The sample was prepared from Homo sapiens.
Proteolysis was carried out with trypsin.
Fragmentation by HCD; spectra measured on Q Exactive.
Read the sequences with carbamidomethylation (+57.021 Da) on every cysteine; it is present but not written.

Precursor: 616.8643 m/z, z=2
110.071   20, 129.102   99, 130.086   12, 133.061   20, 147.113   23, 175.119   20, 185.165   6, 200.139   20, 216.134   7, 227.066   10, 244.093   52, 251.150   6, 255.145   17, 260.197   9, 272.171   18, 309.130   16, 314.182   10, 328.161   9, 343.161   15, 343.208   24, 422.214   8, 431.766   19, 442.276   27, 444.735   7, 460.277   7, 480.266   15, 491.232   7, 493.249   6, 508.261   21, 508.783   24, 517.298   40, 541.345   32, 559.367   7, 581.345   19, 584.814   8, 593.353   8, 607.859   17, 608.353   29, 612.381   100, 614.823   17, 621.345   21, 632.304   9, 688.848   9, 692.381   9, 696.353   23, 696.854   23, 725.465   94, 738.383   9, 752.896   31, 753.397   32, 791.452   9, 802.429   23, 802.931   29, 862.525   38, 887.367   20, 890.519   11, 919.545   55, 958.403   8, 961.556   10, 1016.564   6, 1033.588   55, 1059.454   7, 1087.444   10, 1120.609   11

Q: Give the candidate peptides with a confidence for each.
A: AKNGHLAVVAPR
Reliability: 99%

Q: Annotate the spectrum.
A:
Imm-H: 110.071
y1: 175.119
b2: 200.139
internal-HL: 251.150
y2-NH3: 255.145
y2: 272.171
internal-NGH: 309.130
b3: 314.182
y3: 343.208
internal-NGHL: 422.214
y8^2+: 431.766
y4: 442.276
y9^2+: 460.277
a5: 480.266
b5-NH3: 491.232
b5: 508.261
y10-NH3^2+: 508.783
y10^2+: 517.298
y5: 541.345
y11^2+: 581.345
a6: 593.353
precursor-H2O^2+: 607.859
precursor-NH3^2+: 608.353
y6: 612.381
b6: 621.345
b7: 692.381
y7: 725.465
b8: 791.452
y8: 862.525
b9: 890.519
y9: 919.545
b10: 961.556
y10-NH3: 1016.564
y10: 1033.588

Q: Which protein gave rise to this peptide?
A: Unconventional myosin-Ic (MYO1C, O00159), residues 1048 to 1059.

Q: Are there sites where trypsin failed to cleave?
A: The number of missed sites is 1: after K2.